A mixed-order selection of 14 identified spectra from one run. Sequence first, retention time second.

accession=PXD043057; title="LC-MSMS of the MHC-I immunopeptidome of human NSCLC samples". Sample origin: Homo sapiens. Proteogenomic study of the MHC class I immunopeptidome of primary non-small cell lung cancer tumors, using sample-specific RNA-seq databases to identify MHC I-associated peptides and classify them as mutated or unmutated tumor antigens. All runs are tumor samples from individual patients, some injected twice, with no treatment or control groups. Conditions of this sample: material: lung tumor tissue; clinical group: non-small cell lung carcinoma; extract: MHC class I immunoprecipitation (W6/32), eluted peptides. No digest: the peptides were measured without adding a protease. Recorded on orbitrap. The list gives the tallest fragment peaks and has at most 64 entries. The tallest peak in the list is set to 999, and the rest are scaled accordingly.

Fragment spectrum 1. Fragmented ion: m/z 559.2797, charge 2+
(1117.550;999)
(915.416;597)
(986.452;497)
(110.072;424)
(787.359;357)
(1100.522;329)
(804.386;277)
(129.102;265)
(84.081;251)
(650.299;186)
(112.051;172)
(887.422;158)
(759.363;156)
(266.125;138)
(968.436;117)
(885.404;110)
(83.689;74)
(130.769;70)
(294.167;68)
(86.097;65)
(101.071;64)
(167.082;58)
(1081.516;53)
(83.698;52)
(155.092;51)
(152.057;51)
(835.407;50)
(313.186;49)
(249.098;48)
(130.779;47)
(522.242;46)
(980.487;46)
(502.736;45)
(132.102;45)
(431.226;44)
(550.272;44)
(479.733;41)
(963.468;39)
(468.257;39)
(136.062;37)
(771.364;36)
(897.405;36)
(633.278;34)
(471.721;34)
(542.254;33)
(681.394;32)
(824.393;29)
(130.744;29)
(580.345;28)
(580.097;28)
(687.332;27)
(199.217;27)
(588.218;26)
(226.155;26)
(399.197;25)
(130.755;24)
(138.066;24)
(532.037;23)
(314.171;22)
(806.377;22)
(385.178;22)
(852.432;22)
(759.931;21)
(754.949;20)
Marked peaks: 86.097 -> imm. L/I, 101.071 -> imm. Q, 110.072 -> imm. H, 132.102 -> y1, 249.098 -> b2-NH3, 266.125 -> b2, 313.186 -> y3-H2O, 314.171 -> y3-NH3, 385.178 -> b6-H2O^2, 468.257 -> y4, 522.242 -> b4, 550.272 -> precursor-H2O^2, 633.278 -> b5-NH3, 650.299 -> b5, 759.363 -> a6, 787.359 -> b6, 835.407 -> y7-NH3, 852.432 -> y7, 887.422 -> a7, 897.405 -> b7-H2O, 915.416 -> b7, 963.468 -> y8-NH3, 968.436 -> b8-H2O, 980.487 -> y8, 986.452 -> b8, 1117.550 -> precursor
Candidate peptides:
  HQQQQHQAL (0.99)
Elution time: 20.7 minutes

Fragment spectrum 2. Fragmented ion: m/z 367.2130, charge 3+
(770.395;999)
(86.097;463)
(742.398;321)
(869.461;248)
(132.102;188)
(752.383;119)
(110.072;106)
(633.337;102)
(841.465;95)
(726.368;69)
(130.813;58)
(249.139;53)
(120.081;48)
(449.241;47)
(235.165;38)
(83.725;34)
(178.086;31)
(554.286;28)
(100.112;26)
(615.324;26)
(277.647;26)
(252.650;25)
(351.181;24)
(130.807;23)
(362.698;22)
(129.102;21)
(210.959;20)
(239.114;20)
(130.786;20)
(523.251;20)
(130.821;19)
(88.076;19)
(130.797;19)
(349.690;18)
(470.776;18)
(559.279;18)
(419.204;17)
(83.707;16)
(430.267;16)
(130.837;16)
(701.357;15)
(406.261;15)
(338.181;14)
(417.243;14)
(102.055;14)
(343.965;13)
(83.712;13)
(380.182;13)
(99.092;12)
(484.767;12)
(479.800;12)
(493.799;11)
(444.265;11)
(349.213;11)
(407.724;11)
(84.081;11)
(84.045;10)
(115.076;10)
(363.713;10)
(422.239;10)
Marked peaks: 86.097 -> imm. L/I, 110.072 -> imm. H, 120.081 -> imm. F, 132.102 -> y1, 239.114 -> TH internal, 338.181 -> THV internal, 419.204 -> b3, 484.767 -> b8^2, 615.324 -> b5-H2O, 633.337 -> b5, 742.398 -> a6, 752.383 -> b6-H2O, 770.395 -> b6, 841.465 -> a7, 869.461 -> b7
Candidate peptides:
  FRDITHVVL (0.99)
Elution time: 64.1 minutes

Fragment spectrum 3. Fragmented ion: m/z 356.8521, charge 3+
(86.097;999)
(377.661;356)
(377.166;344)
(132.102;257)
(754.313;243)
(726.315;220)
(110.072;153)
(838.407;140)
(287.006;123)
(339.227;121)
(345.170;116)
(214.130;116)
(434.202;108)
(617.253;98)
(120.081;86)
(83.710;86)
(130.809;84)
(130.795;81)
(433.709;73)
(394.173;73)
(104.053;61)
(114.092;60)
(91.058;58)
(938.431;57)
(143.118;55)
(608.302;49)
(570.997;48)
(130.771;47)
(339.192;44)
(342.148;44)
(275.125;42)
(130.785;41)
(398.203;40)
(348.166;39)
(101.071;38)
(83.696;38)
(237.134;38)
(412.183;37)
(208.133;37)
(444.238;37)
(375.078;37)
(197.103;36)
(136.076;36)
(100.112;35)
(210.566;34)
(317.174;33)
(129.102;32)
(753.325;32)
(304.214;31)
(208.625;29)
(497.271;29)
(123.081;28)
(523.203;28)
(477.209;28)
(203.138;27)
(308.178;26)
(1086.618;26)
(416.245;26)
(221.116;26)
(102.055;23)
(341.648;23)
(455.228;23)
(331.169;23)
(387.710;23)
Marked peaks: 86.097 -> imm. L/I, 104.053 -> imm. M, 110.072 -> imm. H, 114.092 -> y1-H2O, 132.102 -> y1, 203.138 -> y2, 275.125 -> b2, 342.148 -> PPM[+15.9949] internal, 377.166 -> b6^2, 394.173 -> b3-H2O, 412.183 -> b3, 433.709 -> b7^2, 753.325 -> b6
Candidate peptides:
  HHHPPM[+15.9949]IAL (0.99)
Likely co-fragmented peptide: GRMVQVHEL/3 at m/z 356.86, with 214.130 -> b2, 345.170 -> b3, 398.203 -> y3, 444.238 -> b4, 497.271 -> y4
Elution time: 47.1 minutes

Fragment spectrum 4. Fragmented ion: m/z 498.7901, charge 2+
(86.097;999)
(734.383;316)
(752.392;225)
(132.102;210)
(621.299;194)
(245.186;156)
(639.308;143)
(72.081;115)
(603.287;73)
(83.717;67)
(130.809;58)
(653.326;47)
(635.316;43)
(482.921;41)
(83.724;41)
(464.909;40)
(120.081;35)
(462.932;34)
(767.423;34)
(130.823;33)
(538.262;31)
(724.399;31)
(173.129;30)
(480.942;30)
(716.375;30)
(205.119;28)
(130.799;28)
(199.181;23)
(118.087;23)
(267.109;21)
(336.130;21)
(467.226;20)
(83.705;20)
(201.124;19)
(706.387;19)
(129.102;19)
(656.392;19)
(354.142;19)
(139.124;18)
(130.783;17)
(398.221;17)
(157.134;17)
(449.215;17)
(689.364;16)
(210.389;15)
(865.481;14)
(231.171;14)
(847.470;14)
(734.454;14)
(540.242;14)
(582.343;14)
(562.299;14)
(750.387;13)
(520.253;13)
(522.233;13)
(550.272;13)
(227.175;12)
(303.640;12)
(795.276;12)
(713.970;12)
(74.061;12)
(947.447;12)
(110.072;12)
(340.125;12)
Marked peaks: 74.061 -> imm. T, 86.097 -> imm. L/I, 110.072 -> imm. H, 132.102 -> y1, 173.129 -> SI-CO internal, 201.124 -> SI internal, 227.175 -> y2-H2O, 245.186 -> y2, 267.109 -> b2, 336.130 -> b3-H2O, 354.142 -> b3, 449.215 -> b4-H2O, 467.226 -> b4, 520.253 -> b5-H2O, 538.262 -> b5, 621.299 -> b6-H2O, 639.308 -> b6, 724.399 -> a7, 734.383 -> b7-H2O, 752.392 -> b7, 847.470 -> b8-H2O, 865.481 -> b8
Candidate peptides:
  EHSIATLLL (0.99)
Elution time: 83.2 minutes

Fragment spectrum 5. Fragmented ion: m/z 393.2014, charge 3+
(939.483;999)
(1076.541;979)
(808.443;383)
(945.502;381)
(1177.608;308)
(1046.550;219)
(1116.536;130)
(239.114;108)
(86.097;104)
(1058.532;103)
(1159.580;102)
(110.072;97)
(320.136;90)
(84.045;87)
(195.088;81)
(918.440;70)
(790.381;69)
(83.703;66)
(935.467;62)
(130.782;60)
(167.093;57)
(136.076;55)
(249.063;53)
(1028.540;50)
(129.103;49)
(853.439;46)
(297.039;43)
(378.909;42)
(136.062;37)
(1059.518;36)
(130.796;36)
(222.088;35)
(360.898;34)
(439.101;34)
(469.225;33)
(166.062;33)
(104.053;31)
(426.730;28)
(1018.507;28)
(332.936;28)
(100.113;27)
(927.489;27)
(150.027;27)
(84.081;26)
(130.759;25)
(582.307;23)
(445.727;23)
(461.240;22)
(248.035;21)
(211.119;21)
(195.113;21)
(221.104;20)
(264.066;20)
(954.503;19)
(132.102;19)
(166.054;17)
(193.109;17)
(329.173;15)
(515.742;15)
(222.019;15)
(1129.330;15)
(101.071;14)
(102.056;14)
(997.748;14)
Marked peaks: 86.097 -> imm. L/I, 104.053 -> imm. M, 110.072 -> imm. H, 136.076 -> imm. Y, 211.119 -> a2, 221.104 -> b2-H2O, 239.114 -> b2, 426.730 -> y6^2, 461.240 -> y7-H2O^2, 469.225 -> y3, 582.307 -> y4, 939.483 -> y7, 1028.540 -> b8, 1058.532 -> y8-H2O, 1059.518 -> y8-NH3, 1076.541 -> y8
Candidate peptides:
  THSNRIYRM (0.99)
Elution time: 31.4 minutes

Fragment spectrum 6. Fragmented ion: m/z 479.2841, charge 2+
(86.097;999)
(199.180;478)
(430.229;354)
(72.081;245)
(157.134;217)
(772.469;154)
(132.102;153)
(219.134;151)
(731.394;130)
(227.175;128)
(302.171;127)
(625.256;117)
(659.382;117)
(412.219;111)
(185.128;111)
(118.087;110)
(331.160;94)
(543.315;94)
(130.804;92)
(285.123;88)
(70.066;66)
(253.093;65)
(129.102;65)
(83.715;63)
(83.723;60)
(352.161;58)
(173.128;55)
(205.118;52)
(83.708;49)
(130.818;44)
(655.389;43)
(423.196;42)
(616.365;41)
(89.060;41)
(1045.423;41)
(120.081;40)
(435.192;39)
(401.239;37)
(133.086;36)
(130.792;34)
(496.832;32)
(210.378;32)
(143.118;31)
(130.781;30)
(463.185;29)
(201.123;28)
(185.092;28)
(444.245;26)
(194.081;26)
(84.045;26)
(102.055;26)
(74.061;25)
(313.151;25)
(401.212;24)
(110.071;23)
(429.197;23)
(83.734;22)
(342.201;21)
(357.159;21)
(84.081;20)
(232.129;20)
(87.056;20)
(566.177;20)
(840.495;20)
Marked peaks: 70.066 -> imm. P, 72.081 -> imm. V, 84.081 -> imm. K-NH3, 86.097 -> imm. L/I, 118.087 -> y1, 185.092 -> PS internal, 199.180 -> a2, 205.118 -> y2, 227.175 -> b2, 302.171 -> y3, 313.151 -> DSK-H2O internal, 331.160 -> DSK internal, 342.201 -> b3, 401.239 -> y4, 430.229 -> DSKV internal, 444.245 -> LDSK internal, 616.365 -> y6, 731.394 -> y7
Candidate peptides:
  LLDSKVPSV (0.99)
Elution time: 54.5 minutes

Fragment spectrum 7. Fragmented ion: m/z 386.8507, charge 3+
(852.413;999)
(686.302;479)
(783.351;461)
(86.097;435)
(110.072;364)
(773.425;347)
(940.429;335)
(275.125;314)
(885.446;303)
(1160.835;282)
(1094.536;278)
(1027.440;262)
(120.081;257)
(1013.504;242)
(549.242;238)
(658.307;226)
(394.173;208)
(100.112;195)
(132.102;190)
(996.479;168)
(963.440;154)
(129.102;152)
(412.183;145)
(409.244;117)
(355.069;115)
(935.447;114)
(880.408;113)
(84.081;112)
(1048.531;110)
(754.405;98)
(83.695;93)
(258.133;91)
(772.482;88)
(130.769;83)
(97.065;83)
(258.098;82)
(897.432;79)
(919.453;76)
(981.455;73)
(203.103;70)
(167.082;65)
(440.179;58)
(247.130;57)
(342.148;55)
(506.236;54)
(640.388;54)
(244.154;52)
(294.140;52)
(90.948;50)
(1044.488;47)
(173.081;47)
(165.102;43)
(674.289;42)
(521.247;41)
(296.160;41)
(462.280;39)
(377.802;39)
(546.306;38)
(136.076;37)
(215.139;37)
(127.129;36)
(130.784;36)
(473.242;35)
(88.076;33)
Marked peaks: 86.097 -> imm. L/I, 110.072 -> imm. H, 132.102 -> y1, 215.139 -> y2-CH4SO, 247.130 -> a2, 275.125 -> b2, 342.148 -> PPM[+15.9949] internal, 394.173 -> b3-H2O, 409.244 -> y4-CH4SO, 412.183 -> b3, 473.242 -> y4, 521.247 -> a4, 546.306 -> y5-CH4SO, 549.242 -> b4, 658.307 -> a5, 686.302 -> b5, 783.351 -> b6, 852.413 -> a7, 880.408 -> b7, 963.440 -> b8-CH4SO, 1027.440 -> b8
Candidate peptides:
  HHHHHPPM[+15.9949]I (0.99)
Elution time: 20.2 minutes

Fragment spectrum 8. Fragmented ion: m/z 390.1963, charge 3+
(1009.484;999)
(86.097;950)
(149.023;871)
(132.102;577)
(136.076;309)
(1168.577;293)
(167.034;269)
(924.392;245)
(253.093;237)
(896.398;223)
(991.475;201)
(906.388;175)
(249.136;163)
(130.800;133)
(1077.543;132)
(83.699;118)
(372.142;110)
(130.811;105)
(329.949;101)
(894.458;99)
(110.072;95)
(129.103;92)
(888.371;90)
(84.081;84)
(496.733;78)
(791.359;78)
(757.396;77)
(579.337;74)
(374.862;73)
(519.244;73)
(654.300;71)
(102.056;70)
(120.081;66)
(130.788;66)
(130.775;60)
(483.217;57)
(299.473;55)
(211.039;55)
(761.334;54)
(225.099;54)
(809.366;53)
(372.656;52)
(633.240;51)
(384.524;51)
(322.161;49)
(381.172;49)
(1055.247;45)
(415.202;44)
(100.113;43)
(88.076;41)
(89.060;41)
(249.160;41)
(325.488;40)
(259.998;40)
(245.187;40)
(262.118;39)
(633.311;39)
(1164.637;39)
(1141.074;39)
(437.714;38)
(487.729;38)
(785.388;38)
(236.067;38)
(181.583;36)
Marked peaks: 84.081 -> imm. K-NH3, 86.097 -> imm. L/I, 102.056 -> imm. E, 110.072 -> imm. H, 132.102 -> y1, 136.076 -> imm. Y, 225.099 -> a2, 245.187 -> y2, 253.093 -> b2, 372.142 -> b3-H2O, 372.656 -> b6-NH3^2, 381.172 -> b6^2, 384.524 -> precursor-NH3^3, 519.244 -> b8^2, 633.240 -> b5, 761.334 -> b6, 896.398 -> a7, 906.388 -> b7-H2O, 924.392 -> b7, 1168.577 -> precursor
Candidate peptides:
  DHHENKYLL (0.99)
Elution time: 48.3 minutes

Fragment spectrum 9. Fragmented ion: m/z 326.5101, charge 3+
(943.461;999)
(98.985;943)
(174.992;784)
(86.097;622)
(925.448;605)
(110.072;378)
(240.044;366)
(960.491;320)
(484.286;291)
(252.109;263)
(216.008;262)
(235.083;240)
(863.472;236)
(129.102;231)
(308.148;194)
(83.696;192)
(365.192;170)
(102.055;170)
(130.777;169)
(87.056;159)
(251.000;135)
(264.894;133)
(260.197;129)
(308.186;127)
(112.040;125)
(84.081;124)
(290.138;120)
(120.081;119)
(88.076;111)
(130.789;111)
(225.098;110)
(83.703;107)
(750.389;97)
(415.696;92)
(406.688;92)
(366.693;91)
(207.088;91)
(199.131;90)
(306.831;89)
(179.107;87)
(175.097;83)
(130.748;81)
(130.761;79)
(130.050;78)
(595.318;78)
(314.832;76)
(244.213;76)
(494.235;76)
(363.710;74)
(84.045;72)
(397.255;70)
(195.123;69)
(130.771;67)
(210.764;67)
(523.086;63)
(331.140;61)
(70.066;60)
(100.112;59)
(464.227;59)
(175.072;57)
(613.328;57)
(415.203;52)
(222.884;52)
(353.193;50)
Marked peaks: 84.045 -> imm. E-H2O, 84.081 -> imm. K-NH3, 86.097 -> imm. L/I, 87.056 -> a1, 102.055 -> imm. E, 110.072 -> imm. H, 199.131 -> y3^2, 235.083 -> b2-NH3, 252.109 -> b2, 260.197 -> y2, 353.193 -> SHK internal, 363.710 -> y6^2, 365.192 -> b3, 397.255 -> y3, 415.203 -> b7-NH3^2, 484.286 -> y4, 494.235 -> b4, 595.318 -> y5-H2O, 613.328 -> y5, 863.472 -> y7
Candidate peptides:
  NHLESHKL (0.99)
Elution time: 24.3 minutes

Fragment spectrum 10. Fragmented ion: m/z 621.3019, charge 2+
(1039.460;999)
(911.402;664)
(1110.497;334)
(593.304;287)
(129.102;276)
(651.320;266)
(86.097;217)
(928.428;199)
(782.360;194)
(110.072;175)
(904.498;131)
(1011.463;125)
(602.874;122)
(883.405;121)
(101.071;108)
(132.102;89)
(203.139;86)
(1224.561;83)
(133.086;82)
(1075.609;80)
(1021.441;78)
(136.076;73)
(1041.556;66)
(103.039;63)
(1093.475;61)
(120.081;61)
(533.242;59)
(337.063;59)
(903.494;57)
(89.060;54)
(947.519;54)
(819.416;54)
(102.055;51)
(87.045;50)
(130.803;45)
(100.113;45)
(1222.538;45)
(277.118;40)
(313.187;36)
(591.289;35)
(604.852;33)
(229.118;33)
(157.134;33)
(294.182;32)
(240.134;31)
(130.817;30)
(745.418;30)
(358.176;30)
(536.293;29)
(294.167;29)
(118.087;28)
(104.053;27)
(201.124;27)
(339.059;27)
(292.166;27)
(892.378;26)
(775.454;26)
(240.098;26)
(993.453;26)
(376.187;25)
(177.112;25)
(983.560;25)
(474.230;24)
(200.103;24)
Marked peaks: 86.097 -> imm. L/I, 101.071 -> imm. Q, 102.055 -> imm. E, 104.053 -> imm. M, 110.072 -> imm. H, 132.102 -> y1, 200.103 -> QA internal, 203.139 -> y2, 294.167 -> b2, 313.187 -> y3-H2O, 536.293 -> b4, 651.320 -> b5, 782.360 -> b6, 883.405 -> a7, 911.402 -> b7, 1011.463 -> a8, 1021.441 -> b8-H2O, 1039.460 -> b8, 1093.475 -> b9-NH3, 1110.497 -> b9
Candidate peptides:
  HRLEDMEQAL (0.99)
Elution time: 54.1 minutes

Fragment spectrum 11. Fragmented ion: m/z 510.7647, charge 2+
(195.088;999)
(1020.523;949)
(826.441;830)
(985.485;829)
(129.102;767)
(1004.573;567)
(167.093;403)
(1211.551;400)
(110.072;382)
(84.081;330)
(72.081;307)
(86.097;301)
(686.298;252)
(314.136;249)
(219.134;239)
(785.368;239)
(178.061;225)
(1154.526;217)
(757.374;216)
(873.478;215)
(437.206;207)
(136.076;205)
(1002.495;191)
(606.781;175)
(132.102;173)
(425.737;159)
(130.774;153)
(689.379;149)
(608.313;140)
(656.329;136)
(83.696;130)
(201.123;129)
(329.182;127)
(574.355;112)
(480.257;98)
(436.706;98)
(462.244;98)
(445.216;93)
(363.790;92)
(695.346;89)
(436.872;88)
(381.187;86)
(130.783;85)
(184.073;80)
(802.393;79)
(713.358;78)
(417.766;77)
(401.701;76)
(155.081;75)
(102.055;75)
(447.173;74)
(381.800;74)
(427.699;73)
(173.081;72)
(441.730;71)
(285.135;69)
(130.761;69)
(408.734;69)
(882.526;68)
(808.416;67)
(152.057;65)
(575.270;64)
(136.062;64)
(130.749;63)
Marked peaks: 72.081 -> imm. V, 84.081 -> imm. K-NH3, 86.097 -> imm. L/I, 110.072 -> imm. H, 132.102 -> y1, 167.093 -> a2, 195.088 -> b2, 201.123 -> y2-H2O, 219.134 -> y2, 314.136 -> b3-H2O, 329.182 -> y3-H2O, 381.187 -> HDK internal, 401.701 -> b7^2, 436.706 -> b8-NH3^2, 445.216 -> b8^2, 447.173 -> b4, 480.257 -> HDKV internal, 574.355 -> y5, 575.270 -> b5, 656.329 -> b6-H2O, 689.379 -> y6, 785.368 -> b7-NH3, 802.393 -> b7, 826.441 -> y7, 1020.523 -> precursor
Candidate peptides:
  GHHDKVQSL (0.99)
Elution time: 23.8 minutes

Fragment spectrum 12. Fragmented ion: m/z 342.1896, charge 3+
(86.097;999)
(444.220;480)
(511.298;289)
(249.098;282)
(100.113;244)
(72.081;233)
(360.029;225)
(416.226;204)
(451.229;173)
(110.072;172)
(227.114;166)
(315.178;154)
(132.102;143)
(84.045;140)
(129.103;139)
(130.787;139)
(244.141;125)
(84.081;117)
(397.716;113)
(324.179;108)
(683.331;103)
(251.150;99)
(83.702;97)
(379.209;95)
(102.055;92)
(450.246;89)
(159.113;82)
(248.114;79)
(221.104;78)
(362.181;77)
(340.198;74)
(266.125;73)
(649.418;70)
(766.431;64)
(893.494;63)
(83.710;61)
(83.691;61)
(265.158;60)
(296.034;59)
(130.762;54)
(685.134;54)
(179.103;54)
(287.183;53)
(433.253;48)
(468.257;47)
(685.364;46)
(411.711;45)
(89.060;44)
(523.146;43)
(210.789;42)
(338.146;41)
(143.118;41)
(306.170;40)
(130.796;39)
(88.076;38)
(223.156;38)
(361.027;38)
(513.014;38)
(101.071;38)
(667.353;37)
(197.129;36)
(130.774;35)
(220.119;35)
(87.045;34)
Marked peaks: 84.045 -> imm. E-H2O, 86.097 -> imm. L/I, 101.071 -> imm. Q, 102.055 -> imm. E, 110.072 -> imm. H, 227.114 -> b2-NH3, 244.141 -> b2, 287.183 -> a3, 315.178 -> b3, 340.198 -> y3, 379.209 -> LQH internal, 411.711 -> b7^2, 416.226 -> a4, 444.220 -> b4, 450.246 -> y4-H2O, 451.229 -> y4-NH3, 468.257 -> y4, 667.353 -> b6-H2O, 685.364 -> b6
Candidate peptides:
  SRAELQHIA (0.99)
Elution time: 35.0 minutes

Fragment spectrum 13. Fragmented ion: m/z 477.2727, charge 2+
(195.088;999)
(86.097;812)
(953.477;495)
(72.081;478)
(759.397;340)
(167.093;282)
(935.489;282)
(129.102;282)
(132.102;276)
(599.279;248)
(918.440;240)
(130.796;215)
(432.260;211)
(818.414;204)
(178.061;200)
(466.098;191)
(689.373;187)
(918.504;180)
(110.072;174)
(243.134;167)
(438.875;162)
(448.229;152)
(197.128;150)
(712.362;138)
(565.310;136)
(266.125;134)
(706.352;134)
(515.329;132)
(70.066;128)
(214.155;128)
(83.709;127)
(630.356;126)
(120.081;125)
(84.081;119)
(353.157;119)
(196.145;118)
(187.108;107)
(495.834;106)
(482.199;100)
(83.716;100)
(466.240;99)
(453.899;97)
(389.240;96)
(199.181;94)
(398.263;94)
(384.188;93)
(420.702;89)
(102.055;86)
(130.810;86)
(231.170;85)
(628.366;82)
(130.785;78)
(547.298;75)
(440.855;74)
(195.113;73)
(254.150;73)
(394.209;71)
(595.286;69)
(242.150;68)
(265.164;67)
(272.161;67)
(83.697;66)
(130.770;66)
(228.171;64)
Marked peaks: 72.081 -> imm. V, 84.081 -> imm. K-NH3, 86.097 -> imm. L/I, 102.055 -> imm. E, 110.072 -> imm. H, 132.102 -> y1, 167.093 -> a2, 195.088 -> b2, 243.134 -> y2-H2O, 254.150 -> ASI-H2O internal, 266.125 -> b3, 272.161 -> ASI internal, 353.157 -> b4, 389.240 -> y3, 448.229 -> b5-H2O, 466.240 -> b5, 547.298 -> b6-H2O, 565.310 -> b6
Candidate peptides:
  GHASIVKEL (0.99)
Elution time: 47.0 minutes

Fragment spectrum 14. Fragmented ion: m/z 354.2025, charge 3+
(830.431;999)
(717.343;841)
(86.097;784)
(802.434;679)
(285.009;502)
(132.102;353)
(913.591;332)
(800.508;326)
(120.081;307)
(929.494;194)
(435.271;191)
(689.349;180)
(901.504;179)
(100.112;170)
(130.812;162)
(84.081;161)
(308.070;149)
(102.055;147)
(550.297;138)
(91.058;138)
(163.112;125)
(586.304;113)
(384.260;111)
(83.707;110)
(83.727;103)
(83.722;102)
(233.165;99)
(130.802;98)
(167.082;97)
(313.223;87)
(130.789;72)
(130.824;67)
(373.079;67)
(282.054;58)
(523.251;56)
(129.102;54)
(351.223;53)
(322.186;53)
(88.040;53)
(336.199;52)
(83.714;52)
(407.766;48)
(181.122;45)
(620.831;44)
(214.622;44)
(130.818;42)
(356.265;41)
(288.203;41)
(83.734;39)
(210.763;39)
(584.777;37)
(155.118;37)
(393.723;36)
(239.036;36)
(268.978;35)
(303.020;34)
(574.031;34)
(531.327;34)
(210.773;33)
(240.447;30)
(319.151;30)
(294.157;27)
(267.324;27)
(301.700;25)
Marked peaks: 86.097 -> imm. L/I, 88.040 -> imm. D, 132.102 -> y1, 214.622 -> b3^2, 586.304 -> b5, 689.349 -> a6, 717.343 -> b6, 802.434 -> a7, 830.431 -> b7, 901.504 -> a8, 929.494 -> b8
Candidate peptides:
  RRDSAMLVL (0.98)
Elution time: 64.6 minutes